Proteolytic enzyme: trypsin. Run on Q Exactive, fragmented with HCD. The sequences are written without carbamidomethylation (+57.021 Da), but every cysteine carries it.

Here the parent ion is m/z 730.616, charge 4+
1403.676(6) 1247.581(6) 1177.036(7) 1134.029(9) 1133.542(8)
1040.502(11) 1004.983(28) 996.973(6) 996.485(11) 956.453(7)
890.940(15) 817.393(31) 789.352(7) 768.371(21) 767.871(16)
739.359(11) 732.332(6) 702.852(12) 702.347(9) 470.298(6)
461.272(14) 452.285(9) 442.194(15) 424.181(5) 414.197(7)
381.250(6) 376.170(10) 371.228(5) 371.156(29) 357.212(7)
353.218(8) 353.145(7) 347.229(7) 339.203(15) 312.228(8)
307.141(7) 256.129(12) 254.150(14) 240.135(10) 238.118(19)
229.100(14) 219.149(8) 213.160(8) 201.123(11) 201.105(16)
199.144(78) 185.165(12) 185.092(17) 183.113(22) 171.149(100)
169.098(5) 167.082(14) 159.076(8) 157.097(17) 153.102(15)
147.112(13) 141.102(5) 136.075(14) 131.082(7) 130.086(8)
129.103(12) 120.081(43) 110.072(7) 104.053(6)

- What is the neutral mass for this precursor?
  2918.435 Da; that is (m/z − 1.00728) times 4.

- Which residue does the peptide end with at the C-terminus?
  Lysine, written K.

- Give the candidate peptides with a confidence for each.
  VVISAPSADAPMFVMGVNHEKYDNSLK - 99%

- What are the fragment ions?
  imm(M) at 104.053; imm(H) at 110.072; imm(F) at 120.081; y1-18 at 129.103; y1-17 at 130.086; int SA-28 at 131.082; imm(Y) at 136.075; int AP-28 at 141.102; y1 at 147.112; int GV at 157.097; int SA at 159.076; int PS-18 at 167.082; int AP at 169.098; a2 at 171.149; int IS-18 at 183.113; int PS at 185.092; int VI-28 at 185.165; b2 at 199.144; int PM-28 at 201.105; int IS at 201.123; int VI at 213.160; int PM at 229.100; int SAP-18 at 238.118; int SAP at 256.129; b3 at 312.228; y3 at 347.229; int PSAD at 371.156; int VISA at 371.228; int PMF at 376.170; b4-18 at 381.250; int PSADA at 442.194; b5-18 at 452.285; y4 at 461.272; b5 at 470.298; y12(2+) at 702.347; y12(2+)+i at 702.852; y19(3+) at 732.332; y6 at 739.359; y13(2+) at 767.871; y13(2+)+i at 768.371; y14(2+) at 817.393; y15(2+) at 890.940; y16(2+) at 956.453; y8 at 996.485; y17(2+) at 1004.983; y18(2+) at 1040.502; y9 at 1133.542; y21(2+) at 1177.036; y10 at 1247.581; y12 at 1403.676